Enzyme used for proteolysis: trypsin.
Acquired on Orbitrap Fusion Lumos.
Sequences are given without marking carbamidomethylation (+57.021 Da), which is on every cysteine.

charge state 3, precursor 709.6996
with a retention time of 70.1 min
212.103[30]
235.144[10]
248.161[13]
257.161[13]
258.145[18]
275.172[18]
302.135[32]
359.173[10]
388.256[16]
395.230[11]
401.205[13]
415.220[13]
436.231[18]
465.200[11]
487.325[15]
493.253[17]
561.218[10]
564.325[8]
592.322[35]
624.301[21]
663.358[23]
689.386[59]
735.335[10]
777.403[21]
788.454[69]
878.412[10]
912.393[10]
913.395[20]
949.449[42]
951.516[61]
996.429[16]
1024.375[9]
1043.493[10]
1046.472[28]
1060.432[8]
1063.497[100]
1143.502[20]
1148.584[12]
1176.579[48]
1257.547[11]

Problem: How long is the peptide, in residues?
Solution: 20 residues long.

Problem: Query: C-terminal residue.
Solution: Lysine, written K.

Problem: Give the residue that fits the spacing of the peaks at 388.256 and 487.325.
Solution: gap=99.069; residue=valine (V); residue mass=99.068

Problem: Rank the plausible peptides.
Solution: ANLHGVANGDNLYVSDVIQK, firm

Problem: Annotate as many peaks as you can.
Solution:
275.172,y(2)
388.256,y(3)
487.325,y(4)
689.386,y(6)
788.454,y(7)
951.516,y(8)
436.231,b(4)
493.253,b(5)
592.322,b(6)
663.358,b(7)
777.403,b(8)
949.449,b(10)
1063.497,b(11)
1176.579,b(12)
257.161,y(2)-H2O
258.145,y(2)-NH3
1046.472,b(11)-NH3
564.325,a(6)
1148.584,a(12)
302.135,int VSD
401.205,int VSDV
415.220,int SDVI
465.200,int YVSD